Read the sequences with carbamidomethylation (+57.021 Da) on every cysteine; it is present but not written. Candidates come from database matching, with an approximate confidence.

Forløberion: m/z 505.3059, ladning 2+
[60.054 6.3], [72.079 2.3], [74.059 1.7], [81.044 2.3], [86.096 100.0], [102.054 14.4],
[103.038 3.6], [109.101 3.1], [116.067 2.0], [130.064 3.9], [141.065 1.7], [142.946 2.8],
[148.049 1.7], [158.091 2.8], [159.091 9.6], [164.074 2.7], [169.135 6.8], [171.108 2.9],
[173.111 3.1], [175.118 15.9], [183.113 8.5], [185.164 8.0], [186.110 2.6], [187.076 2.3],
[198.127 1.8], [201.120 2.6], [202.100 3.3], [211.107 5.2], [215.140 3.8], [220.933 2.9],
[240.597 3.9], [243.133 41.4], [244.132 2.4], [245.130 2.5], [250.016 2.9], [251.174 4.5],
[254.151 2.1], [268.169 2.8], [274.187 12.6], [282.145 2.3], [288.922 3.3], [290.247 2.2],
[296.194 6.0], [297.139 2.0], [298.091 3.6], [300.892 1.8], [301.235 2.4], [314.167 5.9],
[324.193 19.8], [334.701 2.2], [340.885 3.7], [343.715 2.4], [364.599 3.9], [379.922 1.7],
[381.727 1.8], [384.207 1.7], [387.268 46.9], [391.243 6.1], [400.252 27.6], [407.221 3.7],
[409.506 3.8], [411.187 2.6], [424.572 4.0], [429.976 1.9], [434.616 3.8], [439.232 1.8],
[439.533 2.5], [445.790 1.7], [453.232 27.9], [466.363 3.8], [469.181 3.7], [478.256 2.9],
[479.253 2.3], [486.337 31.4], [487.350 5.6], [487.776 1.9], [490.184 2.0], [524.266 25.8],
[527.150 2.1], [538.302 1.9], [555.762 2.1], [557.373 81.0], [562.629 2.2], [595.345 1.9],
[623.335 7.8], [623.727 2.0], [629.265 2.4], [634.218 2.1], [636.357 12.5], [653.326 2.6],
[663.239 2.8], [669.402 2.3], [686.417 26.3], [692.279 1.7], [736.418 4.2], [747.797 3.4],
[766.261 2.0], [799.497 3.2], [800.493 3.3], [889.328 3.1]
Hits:
* (pyro)-QVLEAVIVR | 99%
Modifications: cyclisation to pyroglutamate on the N-terminus | Molecular formula: C46H80N12O13 | Calculated monoisotopic mass: 1008.5968 Da | Precursor mass error: +0.5 ppm | Intensity explained: 70% | Backbone bonds with an ion: 7 of 8 | Protein match: Large ribosomal subunit protein uL14 (rpl14P, I3R7P9)
Fragment annotation:
imm L/I	86.096
y_5	557.373
y_3	387.268
internal-LE	243.133
y_4	486.337
b_4	453.232
y_7²⁺	400.252
y_6	686.417
b_5	524.266
b_3	324.193
y_1	175.118
imm E	102.054
y_2	274.187
a_2	183.113
b_6	623.335
y_7-H2O²⁺	391.243
a_3	296.194
internal-LEA	314.167
b_2	211.107
b_7	736.418
internal-LE-CO	215.140
y_7	799.497
y_1-NH3	158.091
y_6²⁺	343.715
imm V	72.079
y_6-H2O²⁺	334.701
a_6	595.345

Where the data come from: Organism of origin: Haloferax mediterranei ATCC 33500. The sample: strain: R-4 (ATCC 33500); material: membrane fraction (detergent micelles); genotype: wild type; treatment: anaerobic with 50 mM nitrate (denitrifying); time: 6 days anaerobic incubation; medium: 20% salt water with 0.5% yeast extract; extract: Triton X-100 solubilised membrane proteins; method: reversed-phase peptide LC, positive ESI QTOF, Auto MS/MS. Protein digestion was performed with trypsin. Fragmentation type: CID.